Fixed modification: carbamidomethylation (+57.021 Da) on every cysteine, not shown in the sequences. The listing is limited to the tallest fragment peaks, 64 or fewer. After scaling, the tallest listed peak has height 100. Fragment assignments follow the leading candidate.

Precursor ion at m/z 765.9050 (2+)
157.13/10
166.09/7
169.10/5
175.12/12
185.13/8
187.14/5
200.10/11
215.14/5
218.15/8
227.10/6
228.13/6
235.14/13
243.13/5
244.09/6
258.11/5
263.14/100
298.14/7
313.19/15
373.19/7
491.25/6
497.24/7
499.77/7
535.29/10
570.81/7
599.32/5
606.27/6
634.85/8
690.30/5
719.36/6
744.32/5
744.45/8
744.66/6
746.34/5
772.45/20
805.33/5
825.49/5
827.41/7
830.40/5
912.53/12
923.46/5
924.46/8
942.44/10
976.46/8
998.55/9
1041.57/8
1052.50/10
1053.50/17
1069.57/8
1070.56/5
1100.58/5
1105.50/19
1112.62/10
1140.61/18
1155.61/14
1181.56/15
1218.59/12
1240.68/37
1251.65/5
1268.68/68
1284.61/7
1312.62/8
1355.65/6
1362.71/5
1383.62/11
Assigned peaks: 263.14 y2, 1268.68 b13, 1240.68 a13, 772.45 b8, 1140.61 b12, 1112.62 a12, 535.29 b11 2+, 998.55 b10, 744.45 a8, 1069.57 b11, 634.85 b13 2+, 570.81 b12 2+, 373.19 y3-H2O, 166.09 y1, 497.24 int PEAAQ, 298.14 int PEA, 499.77 b10 2+, 169.10 b2, 1362.71 y13, 1251.65 b13-NH3
Sequence: APPRPGPVPEAAQPF
Probability correct: 99%
PTMs: none
Chemical formula: C71H107N19O19
Theoretical neutral mass: 1529.7991 Da
Precursor error: -2.4 ppm
Intensity explained: 50%
Cleavages seen: 7 of 14
From protein: Myosin-14 (MYH14, Q7Z406)
Stretches of unproven order: A1-P2, P3-V8, P9-E10

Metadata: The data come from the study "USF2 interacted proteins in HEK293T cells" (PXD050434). The sample material stems from Homo sapiens. Experimental condition: strain: HEK293T; material: cells; genotype: overexpression of GFP-USF2; treatment: GFP-Trap pull-down (bait GFP-USF2); extract: GFP-Trap eluate. Digestion enzyme: trypsin. Spectra were acquired by HCD fragmentation; the instrument was Orbitrap Exploris 240.